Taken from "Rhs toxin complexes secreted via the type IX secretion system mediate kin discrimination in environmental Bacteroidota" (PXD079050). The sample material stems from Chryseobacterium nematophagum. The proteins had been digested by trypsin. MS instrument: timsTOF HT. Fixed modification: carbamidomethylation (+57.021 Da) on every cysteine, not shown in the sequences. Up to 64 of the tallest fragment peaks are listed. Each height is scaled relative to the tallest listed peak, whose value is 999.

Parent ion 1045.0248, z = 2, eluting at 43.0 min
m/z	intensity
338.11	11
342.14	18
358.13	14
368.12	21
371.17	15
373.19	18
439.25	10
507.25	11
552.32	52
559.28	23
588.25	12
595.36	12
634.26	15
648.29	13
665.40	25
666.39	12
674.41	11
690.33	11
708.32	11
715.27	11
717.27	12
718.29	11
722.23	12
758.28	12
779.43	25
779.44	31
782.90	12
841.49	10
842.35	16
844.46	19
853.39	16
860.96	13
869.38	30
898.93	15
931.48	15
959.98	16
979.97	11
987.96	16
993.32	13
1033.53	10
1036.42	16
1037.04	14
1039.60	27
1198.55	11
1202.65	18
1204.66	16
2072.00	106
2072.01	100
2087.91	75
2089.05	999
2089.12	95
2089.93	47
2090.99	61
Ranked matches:
1) GNGSSENQLYFINLGGYKK (good, 90%)
Chemical formula: C93H141N25O30 | Monoisotopic mass: 2088.0276 Da | Precursor mass error: +3.6 ppm | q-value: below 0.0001 | Neutral mass: 2088.035 Da | Residues whose order the peaks leave open: G1-E6, N7-Y10, F11-I12, G15-K19
Peak annotations:
y5 552.32
y6 665.40
y13++ 779.43
y7 779.44
b9-H2O 869.38
y9 1039.60
parent 2089.05